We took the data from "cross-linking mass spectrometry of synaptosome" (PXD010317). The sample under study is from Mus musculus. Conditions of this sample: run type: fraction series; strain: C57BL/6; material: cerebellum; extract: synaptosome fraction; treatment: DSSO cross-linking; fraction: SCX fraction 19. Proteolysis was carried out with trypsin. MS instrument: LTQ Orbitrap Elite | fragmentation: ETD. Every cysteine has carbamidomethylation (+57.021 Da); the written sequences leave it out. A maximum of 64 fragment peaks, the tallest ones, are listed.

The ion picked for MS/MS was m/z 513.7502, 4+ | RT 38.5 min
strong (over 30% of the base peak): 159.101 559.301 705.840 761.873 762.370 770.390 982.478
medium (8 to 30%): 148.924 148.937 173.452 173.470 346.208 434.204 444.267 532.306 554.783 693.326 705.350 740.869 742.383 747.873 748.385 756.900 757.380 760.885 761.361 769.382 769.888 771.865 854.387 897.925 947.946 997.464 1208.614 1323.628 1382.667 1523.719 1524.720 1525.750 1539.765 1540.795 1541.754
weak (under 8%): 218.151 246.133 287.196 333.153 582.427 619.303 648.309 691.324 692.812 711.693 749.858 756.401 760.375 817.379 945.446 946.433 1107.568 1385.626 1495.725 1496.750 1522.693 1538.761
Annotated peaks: 159.10 [z1+], 945.45 [z9+], 692.81 [z14++], 854.39 [z17++], 218.15 [c2+], 346.21 [c3+], 532.31 [c5+], 554.78 [c11++], 619.30 [c12++], 691.32 [c14++], 747.87 [c15++], 947.95 [c19++], 1385.63 [z14+H+], 1522.69 [z15+H+]
Shortlist:
  LSQSVHHGASSEGSLSPDTR, probability 0.90
Modified residues: none; Monoisotopic mass: 2050.9668 Da; Mass error: +2.4 ppm; Intensity explained: 17%; Backbone bonds with an ion: 9 of 19; Protein's organism: Mus musculus